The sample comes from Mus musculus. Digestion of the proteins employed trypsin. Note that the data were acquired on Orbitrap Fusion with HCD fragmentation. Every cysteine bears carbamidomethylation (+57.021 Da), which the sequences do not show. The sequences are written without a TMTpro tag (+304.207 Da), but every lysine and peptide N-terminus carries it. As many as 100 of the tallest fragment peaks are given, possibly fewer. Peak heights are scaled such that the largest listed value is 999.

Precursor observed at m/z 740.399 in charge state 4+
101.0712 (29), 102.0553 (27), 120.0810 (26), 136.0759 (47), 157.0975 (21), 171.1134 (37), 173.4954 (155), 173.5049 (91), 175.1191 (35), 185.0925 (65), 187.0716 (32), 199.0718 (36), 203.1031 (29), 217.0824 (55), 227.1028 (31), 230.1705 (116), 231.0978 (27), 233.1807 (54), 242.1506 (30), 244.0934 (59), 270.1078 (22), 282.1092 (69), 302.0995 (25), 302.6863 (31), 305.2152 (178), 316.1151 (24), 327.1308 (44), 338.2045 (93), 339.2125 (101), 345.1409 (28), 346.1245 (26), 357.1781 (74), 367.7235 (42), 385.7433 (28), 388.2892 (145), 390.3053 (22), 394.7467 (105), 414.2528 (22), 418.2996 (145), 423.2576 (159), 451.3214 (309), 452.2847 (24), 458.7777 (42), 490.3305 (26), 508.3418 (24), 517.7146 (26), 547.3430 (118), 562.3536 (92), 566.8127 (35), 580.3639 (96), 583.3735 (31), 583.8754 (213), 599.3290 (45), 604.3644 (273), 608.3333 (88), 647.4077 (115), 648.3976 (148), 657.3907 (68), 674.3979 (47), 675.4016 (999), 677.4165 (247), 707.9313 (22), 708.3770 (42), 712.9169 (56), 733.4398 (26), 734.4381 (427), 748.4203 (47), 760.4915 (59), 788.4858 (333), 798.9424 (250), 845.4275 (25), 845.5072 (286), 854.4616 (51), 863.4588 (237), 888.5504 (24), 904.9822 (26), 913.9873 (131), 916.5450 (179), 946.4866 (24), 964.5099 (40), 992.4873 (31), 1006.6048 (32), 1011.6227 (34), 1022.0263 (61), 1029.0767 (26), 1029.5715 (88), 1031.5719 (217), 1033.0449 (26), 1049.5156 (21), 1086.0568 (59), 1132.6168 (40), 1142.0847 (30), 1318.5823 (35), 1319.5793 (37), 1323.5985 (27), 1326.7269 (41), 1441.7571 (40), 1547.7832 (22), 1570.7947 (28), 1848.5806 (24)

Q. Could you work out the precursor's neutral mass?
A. M = (m/z − 1.00728) × 4 = 2957.567 Da.

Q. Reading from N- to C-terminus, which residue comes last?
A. The residue is lysine (K).

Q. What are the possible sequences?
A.
* LEGALGADTTEDGEEKGPEK 99%

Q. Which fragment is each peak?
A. 102.0553 E immonium | 171.1134 int(LG) | 185.0925 int(TT-18) | 187.0716 int(EG) | 199.0718 int(DT-18) | 203.1031 int(TT) | 217.0824 int(DT) | 227.1028 int(PE) | 231.0978 int(TE) | 242.1506 int(GAL) | 244.0934 int(GAD) | 302.0995 int(EDG) | 305.2152 cleaved tag | 316.1151 int(GEE) | 339.2125 y3(2+) | 345.1409 int(GADT) | 346.1245 int(TED) | 357.1781 int(LGAD) | 367.7235 y4(2+) | 390.3053 a1 | 418.2996 b1 | 451.3214 y1 | 490.3305 int(KG) | 547.3430 b2 | 562.3536 y2-18 | 580.3639 y2 | 583.8754 y5(2+) | 604.3644 b3 | 647.4077 a4 | 648.3976 y6(2+) | 657.3907 b4-18 | 675.4016 b4 | 677.4165 y3 | 712.9169 y7(2+) | 734.4381 y4 | 748.4203 int(GEEK) | 760.4915 a5 | 788.4858 b5 | 798.9424 y9(2+) | 845.5072 b6 | 854.4616 y10-18(2+) | 863.4588 y10(2+) | 888.5504 a7 | 904.9822 y11-18(2+) | 913.9873 y11(2+) | 916.5450 b7 | 964.5099 y12(2+) | 1022.0263 y13(2+) | 1031.5719 b8 | 1086.0568 y15(2+) | 1132.6168 b9

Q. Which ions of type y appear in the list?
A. y1, y2, y3, y4, y5, y6, y7, y9, y10, y11, y12, y13 and y15.

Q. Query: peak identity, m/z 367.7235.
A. The peak at m/z 367.7235 is assigned to y4(2+), which represents the last 4 residues (GPEK), charge 2+.

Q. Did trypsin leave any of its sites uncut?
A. Yes; the enzyme missed 1, after K16.

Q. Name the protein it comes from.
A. Myoferlin (Myof, Q69ZN7), residues 1081 to 1100.